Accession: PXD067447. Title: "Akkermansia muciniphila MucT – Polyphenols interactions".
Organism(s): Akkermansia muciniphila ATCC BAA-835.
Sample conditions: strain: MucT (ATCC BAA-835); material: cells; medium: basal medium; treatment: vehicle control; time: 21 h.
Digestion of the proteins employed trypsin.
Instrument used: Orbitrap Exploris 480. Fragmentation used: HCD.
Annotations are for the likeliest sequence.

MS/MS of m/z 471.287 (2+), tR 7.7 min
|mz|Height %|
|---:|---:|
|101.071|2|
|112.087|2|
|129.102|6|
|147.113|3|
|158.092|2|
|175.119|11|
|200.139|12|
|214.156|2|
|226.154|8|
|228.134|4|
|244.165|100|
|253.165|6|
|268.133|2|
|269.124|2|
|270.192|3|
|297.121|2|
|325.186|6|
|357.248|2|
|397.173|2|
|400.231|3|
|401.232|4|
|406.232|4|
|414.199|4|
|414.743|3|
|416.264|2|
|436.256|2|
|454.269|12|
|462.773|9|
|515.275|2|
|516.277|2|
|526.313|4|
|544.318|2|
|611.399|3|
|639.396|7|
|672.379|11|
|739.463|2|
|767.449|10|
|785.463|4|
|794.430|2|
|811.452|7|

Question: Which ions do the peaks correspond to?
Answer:
175.119: y1 +R
416.264: y3 +LQ
544.318: y4 +Q
672.379: y5 +Q
414.743: y6^2 +R
270.192: b2 +IR
526.313: b4 +QQ
639.396: b5 +L
767.449: b6 +Q
158.092: y1-NH3
811.452: y6-NH3
406.232: y6-NH3^2
253.165: b2-NH3
611.399: a5
462.773: parent-NH3^2
101.071: imm. Q
112.087: imm. R-NH3

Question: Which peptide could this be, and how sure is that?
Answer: IRQQLQR (99%)

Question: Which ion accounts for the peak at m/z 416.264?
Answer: At m/z 416.264: y3, corresponding to the last 3 residues (LQR), charge 1+.

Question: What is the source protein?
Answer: Type II site-specific deoxyribonuclease (Amuc_1564, B2ULJ8), residues 232 to 238.

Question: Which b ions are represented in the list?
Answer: b2, b4, b5 and b6.

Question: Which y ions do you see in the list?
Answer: y1, y3, y4, y5 and y6.